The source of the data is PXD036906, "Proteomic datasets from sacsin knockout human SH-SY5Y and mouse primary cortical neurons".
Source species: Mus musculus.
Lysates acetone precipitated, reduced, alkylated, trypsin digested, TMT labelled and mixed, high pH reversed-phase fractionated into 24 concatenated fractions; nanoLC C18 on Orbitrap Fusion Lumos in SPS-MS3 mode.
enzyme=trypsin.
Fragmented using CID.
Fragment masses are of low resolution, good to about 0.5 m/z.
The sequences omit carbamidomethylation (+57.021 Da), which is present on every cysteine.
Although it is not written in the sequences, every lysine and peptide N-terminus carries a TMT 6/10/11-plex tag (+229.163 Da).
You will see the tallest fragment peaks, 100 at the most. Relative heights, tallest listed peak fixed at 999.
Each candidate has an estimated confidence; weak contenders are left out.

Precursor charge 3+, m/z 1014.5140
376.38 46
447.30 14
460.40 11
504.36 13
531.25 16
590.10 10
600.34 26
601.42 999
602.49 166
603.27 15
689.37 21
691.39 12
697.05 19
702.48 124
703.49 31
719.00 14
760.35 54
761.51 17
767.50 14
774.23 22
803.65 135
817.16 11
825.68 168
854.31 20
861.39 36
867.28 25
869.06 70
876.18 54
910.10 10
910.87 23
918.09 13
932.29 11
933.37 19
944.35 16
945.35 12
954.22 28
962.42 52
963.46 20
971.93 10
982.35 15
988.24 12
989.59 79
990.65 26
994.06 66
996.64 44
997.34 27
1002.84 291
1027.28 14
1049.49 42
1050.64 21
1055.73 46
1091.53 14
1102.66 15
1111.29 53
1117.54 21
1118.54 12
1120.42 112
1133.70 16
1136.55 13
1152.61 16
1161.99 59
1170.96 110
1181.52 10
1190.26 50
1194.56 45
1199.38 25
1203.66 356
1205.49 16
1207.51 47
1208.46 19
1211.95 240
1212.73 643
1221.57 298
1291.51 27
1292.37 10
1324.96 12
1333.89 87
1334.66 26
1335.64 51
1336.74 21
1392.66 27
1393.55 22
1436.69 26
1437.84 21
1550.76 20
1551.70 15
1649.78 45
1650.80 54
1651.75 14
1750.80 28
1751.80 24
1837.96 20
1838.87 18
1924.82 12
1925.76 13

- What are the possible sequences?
  TEAGTATTSSAQTNVTSSQGETTPGAK
How sure: confident, 99%

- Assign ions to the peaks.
  601.42 y4
1221.57 b23^2+
1211.95 b23-H2O^2+
825.68 b15^2+
602.49 y4 isotope
803.65 y14^2+ or y6
702.48 y5
1120.42 b21^2+
1170.96 b22^2+
1333.89 b26^2+
989.59 y8
1650.80 b15 isotope
876.18 b16^2+
760.35 b6
962.42 b8
1335.64 b12
1207.51 b11
1055.73 b20^2+
376.38 y1
1649.78 b15
1049.49 b9
861.39 b7
703.49 y5 isotope
1750.80 b16
1392.66 y12
997.34 y18^2+
990.65 y8 isotope
1436.69 b13
1751.80 b16 isotope
1393.55 y12 isotope
1050.64 b9 isotope
1336.74 b12 isotope
1117.54 y9
689.37 b5
1437.84 b13 isotope
1837.96 b17
963.46 b8 isotope
1208.46 b11 isotope
1838.87 b17 isotope
761.51 b6 isotope
1118.54 y9 isotope

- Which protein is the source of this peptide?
  Armadillo repeat containing, X-linked 4 (Armcx4, E9PWM3), residues 595 to 621.

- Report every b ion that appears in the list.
  b5, b6, b7, b8, b9, b11, b12, b13, b15, b16, b17, b20, b21, b22, b23 and b26.